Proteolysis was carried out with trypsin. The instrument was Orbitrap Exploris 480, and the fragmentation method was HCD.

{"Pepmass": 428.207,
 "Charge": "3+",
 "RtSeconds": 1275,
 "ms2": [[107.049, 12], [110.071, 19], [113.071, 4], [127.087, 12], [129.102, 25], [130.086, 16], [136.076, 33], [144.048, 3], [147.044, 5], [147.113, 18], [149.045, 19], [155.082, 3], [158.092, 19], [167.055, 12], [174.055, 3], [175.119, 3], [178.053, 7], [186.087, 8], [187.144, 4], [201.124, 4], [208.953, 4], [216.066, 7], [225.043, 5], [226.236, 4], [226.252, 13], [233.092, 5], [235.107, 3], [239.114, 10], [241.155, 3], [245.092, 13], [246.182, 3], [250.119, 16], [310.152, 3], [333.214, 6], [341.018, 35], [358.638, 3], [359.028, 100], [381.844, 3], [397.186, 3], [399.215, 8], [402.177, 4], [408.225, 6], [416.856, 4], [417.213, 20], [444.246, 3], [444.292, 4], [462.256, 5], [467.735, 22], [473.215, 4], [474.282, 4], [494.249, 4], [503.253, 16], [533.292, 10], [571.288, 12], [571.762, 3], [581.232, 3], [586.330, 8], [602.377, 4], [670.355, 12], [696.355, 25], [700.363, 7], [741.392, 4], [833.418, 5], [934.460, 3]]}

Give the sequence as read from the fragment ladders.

A precursor at m/z 428.207 with charge 3+ means a neutral mass of 1281.599 Da.

y ladder (C-terminus first), start = water + proton (19.018):
y1 147.113: +128.095 = K
y2 246.182: +99.069 = V
y3 333.214: +87.032 = S
y4 462.256: +129.042 = E
y5 533.292: +71.036 = A
y6 696.355: +163.063 = Y
y7 833.418: +137.063 = H
y8 934.460: +101.042 = T
What is left from the last y ion to MH+: 348.15 = an unread stretch

Reading, N- to C-terminus: [348.15 Da]THYAESVK (unresolved stretches are given as masses).

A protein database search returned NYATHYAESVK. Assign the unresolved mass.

348.15 Da is NYA, whose residues add up to 348.143.
Calculated mass 1281.599 Da; observed 1281.599 Da.

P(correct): 0.99
Identified fragments: 110.07 = H immonium, 129.10 = y1-H2O+, 130.09 = y1-NH3+, 136.08 = Y immonium, 147.11 = y1+, 246.18 = y2+, 250.12 = a2+, 310.15 = internal ATH, 333.21 = y3+, 402.18 = b7-H2O++, 417.21 = y7++, 444.25 = y4-H2O+, 462.26 = y4+, 467.74 = y8++, 473.22 = internal YATH, 494.25 = y9-H2O++, 503.25 = y9++, 533.29 = y5+, 696.36 = y6+, 833.42 = y7+, 934.46 = y8+